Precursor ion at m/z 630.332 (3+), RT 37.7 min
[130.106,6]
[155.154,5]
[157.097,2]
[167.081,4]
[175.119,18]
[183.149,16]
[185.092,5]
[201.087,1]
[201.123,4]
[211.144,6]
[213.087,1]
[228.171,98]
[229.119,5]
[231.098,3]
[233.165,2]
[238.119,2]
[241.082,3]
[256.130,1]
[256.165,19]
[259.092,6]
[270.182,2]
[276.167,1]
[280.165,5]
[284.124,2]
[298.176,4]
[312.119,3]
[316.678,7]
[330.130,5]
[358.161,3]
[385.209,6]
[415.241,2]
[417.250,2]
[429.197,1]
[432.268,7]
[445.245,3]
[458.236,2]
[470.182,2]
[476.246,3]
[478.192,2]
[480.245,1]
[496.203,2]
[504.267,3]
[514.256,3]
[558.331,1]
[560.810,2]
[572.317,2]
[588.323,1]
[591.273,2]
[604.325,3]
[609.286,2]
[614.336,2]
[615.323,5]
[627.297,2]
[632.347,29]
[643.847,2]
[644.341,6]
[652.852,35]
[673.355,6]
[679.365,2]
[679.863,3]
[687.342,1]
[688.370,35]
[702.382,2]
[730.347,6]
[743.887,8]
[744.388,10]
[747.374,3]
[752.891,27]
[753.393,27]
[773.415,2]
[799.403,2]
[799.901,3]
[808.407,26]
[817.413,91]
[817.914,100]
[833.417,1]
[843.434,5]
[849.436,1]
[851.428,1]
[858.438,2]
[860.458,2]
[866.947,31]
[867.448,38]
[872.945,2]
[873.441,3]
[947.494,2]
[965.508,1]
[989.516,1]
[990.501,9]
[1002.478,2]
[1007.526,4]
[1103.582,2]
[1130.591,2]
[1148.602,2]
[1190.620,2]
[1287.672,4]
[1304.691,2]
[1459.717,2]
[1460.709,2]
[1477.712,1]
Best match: [Carbamidomethyl]-VVEEAPSIFLDAETRR
Confidence: 90%
Could also be: none
Modifications: carbamidomethylation on the N-terminus; Molecular formula: C82H133N23O28; Explained intensity: 89%; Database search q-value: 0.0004; Protein match: Propionyl-CoA carboxylase alpha chain, mitochondrial (PCCA, P05165); Organism: Homo sapiens
Annotated peaks: y14++ isotope (817.91), a2 (228.17), y14++ (817.41), y15++ isotope (867.45), y11++ (652.85), y12++ (688.37), y15++ (866.95), y5 (632.35), y13++ isotope (753.39), y13++ (752.89), y14-H2O++ (808.41), b2 (256.17), y1 (175.12), y13-H2O++ isotope (744.39), y8-NH3 (990.50), y13-H2O++ (743.89), y3 (432.27), y5++ (316.68), internal PSIFLD (673.36), internal EE (259.09), b3 (385.21), y6-NH3 (730.35), y11-NH3++ (644.34), internal PS (185.09), internal PSI-H2O (280.17), internal VE (229.12), y7-NH3 (843.43), internal EEA (330.13), y5-NH3 (615.32), y11-NH3 (1287.67), internal PSI (298.18), internal PS-H2O (167.08), internal SI (201.12), y8 (1007.53), internal EE-H2O (241.08), internal VEE (358.16), internal EEA-H2O (312.12), y6 (747.37), y12-NH3++ (679.86), y10++ (604.33), internal ET (231.10), internal PSIF (445.25), b4 (514.26), y8++ (504.27), internal AETR (458.24), b1 (157.10), y9++ (560.81), y10-NH3 (1190.62), y11 (1304.69), y11-H2O++ (643.85), y3-NH3 (415.24), y7 (860.46), y9-NH3 (1103.58), y5-H2O (614.34), y15-NH3++ (858.44), internal APS-H2O (238.12), y12-H2O++ (679.37), internal ET-H2O (213.09), internal APS (256.13), internal VEEA (429.20), internal PSIFL (558.33), y8-H2O (989.52), internal EA (201.09)

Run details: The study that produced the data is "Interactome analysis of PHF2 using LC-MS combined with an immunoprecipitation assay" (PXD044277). Organism(s): Homo sapiens. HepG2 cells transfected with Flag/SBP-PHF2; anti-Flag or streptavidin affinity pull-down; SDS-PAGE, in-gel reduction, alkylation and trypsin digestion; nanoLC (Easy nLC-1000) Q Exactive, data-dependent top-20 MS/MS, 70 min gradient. Conditions of this sample: strain: HepG2; material: cells; genotype: overexpression of Flag/SBP-tagged PHF2; extract: streptavidin affinity pull-down; treatment: bait: Flag/SBP-PHF2. Protein digestion was performed with trypsin. MS/MS on Q Exactive, fragmentation by HCD.